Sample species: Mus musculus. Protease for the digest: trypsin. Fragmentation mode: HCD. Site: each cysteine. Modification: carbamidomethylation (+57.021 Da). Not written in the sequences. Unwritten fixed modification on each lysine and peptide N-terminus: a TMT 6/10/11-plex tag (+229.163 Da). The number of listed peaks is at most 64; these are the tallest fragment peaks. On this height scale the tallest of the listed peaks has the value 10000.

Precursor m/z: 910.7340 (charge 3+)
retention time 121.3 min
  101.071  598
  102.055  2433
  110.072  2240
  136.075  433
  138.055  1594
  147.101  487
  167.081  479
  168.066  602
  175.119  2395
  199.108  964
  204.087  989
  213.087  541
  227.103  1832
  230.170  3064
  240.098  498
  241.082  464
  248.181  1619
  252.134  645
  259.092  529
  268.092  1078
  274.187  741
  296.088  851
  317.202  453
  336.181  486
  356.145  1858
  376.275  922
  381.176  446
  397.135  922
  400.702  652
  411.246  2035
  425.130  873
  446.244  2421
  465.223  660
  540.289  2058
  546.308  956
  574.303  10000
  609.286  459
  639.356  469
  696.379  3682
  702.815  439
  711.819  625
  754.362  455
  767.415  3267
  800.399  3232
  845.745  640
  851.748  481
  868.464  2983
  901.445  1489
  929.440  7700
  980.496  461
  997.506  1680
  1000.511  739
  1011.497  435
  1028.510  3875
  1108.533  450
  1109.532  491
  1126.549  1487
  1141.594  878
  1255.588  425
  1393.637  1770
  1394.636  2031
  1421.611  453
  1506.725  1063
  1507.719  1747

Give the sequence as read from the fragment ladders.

The precursor at m/z 910.7340 with charge 3+ has a neutral mass of 2729.180 Da.

y series, read from the C-terminus, beginning at water plus a proton (19.018):
y1 175.119: +156.101 = R
y2 274.187: +99.068 = V
y3 411.246: +137.059 = H
y4 540.289: +129.043 = E
y5 639.356: +99.067 = V
y6 696.379: +57.023 = G
y7 767.415: +71.036 = A
y8 868.464: +101.049 = T
y9 997.506: +129.042 = E
y10 1126.549: +129.043 = E
y11 1255.588: +129.039 = E
MH+ minus the last y ion: 1474.60 = a gap, left open

We read the b series from the N-terminus, starting from a proton (1.007):
b1 317.202: +316.195 = S with the terminal +229.16
b2 446.244: +129.042 = E
b3 574.303: +128.059 = Q
b5 800.399: +226.096 = a gap that could be E + P
b6 929.440: +129.041 = E
b7 1028.510: +99.070 = V
b8 1141.594: +113.084 = L/I

Across the two ladders, b 1141.594 to the complement of y 1255.588: 334.01 = a gap, left open

These singly charged ions give only part of the sequence: SEQ[226.096 Da]EVL[334.01 Da]EEETAGVEHVR. Any L could be I.

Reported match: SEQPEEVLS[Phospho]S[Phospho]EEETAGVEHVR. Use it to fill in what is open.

226.096: PE, 226.095 by calculation
334.01: S[Phospho]S[Phospho], 333.997 by calculation
Total: 2729.167 Da calculated, 2729.180 Da from the precursor.

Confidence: confident
Fragment annotation: 101.071 imm(Q) | 102.055 imm(E) | 110.072 imm(H) | 175.119 y1 | 199.108 int. PE-CO | 227.103 int. PE | 230.170 cleaved tag | 241.082 int. EE-H2O | 259.092 int. EE | 274.187 y2 | 317.202 b1 | 356.145 int. PEE | 411.246 y3 | 446.244 b2 | 540.289 y4 | 546.308 a3 | 574.303 b3 | 639.356 y5 | 696.379 y6 | 767.415 y7 | 800.399 b5 | 868.464 y8 | 901.445 a6 | 929.440 b6 | 997.506 y9 | 1000.511 a7 | 1028.510 b7 | 1108.533 y10-H2O | 1109.532 y10-H2O 13C | 1126.549 y10 | 1141.594 b8 | 1255.588 y11